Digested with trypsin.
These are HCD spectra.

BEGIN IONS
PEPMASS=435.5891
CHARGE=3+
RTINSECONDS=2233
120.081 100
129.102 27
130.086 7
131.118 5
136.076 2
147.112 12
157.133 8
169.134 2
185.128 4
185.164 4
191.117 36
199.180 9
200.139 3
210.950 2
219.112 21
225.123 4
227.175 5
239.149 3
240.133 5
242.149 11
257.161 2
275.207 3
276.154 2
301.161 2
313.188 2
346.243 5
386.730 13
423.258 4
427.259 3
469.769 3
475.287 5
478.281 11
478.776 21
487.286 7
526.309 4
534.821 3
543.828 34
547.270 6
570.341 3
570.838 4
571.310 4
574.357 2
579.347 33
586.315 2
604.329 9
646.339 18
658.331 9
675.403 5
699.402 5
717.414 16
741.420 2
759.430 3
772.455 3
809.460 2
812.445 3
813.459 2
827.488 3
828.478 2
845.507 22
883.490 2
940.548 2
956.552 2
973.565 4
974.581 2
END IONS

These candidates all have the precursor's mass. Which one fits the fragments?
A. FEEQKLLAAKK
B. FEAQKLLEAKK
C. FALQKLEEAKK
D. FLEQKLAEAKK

It is C, FALQKLEEAKK. Ion types: b and y; matched: 4 for A, 5 for B, 13 for C and 6 for D.

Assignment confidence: confident
Matched peaks:
- 120.081: imm(F)
- 129.102: y1-H2O
- 130.086: y1-NH3
- 147.112: y1
- 157.133: internal AL-CO
- 185.128: internal AL
- 191.117: a2
- 200.139: internal AK
- 219.112: b2
- 242.149: internal LQ
- 257.161: internal QK
- 275.207: y2
- 313.188: internal ALQ
- 346.243: y3
- 423.258: y7++
- 475.287: y4
- 478.281: y8-H2O++
- 478.776: y8-NH3++
- 487.286: y8++
- 534.821: y9-H2O++
- 543.828: y9++
- 570.341: b5-H2O
- 570.838: y10-NH3++
- 571.310: b10-NH3++
- 579.347: y10++
- 586.315: y5-H2O
- 604.329: y5
- 699.402: y6-H2O
- 717.414: y6
- 828.478: y7-NH3
- 845.507: y7
- 973.565: y8